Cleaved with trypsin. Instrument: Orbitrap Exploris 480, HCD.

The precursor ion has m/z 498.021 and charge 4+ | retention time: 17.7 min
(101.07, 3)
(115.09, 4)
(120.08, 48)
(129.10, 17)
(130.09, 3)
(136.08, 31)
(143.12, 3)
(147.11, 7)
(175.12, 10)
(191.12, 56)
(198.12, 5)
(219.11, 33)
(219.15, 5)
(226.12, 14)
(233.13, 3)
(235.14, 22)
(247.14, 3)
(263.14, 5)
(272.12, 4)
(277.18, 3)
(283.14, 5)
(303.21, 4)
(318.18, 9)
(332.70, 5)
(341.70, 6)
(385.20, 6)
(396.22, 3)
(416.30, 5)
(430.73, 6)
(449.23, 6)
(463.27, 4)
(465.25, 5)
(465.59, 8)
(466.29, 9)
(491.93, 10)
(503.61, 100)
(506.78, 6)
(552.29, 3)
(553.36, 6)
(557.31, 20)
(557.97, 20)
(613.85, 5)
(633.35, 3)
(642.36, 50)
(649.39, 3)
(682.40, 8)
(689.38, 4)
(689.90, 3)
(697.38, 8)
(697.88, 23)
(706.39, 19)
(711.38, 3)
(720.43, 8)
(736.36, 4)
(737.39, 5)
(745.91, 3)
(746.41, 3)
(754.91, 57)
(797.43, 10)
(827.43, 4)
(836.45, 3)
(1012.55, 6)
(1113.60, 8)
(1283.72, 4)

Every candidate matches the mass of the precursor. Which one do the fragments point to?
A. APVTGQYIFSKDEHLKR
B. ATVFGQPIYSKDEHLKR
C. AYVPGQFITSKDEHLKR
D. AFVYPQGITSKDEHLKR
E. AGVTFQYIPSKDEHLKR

Select D (AFVYPQGITSKDEHLKR).

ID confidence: 99%
Fragment ions: imm. Q = 101.07, imm. F = 120.08, imm. Y = 136.08, y1 = 175.12, a2 = 191.12, int PQ-28 = 198.12, b2 = 219.11, int FV-28 = 219.15, int PQ = 226.12, int VY-28 = 235.14, int FV = 247.14, int VY = 263.14, y4^2+ = 277.18, int PQG = 283.14, y2 = 303.21, b3 = 318.18, y5-18^2+ = 332.70, y5^2+ = 341.70, int PQGI = 396.22, y3 = 416.30, y7^2+ = 463.27, y13^3+ = 503.61, y8^2+ = 506.78, y4 = 553.36, y9^2+ = 557.31, y14^3+ = 557.97, y10^2+ = 613.85, y11-18^2+ = 633.35, y11^2+ = 642.36, y5 = 682.40, y12-18^2+ = 697.38, y12-17^2+ = 697.88, y12^2+ = 706.39, y13-18^2+ = 745.91, y13-17^2+ = 746.41, y13^2+ = 754.91, y6 = 797.43, y14^2+ = 836.45, y8 = 1012.55, y9 = 1113.60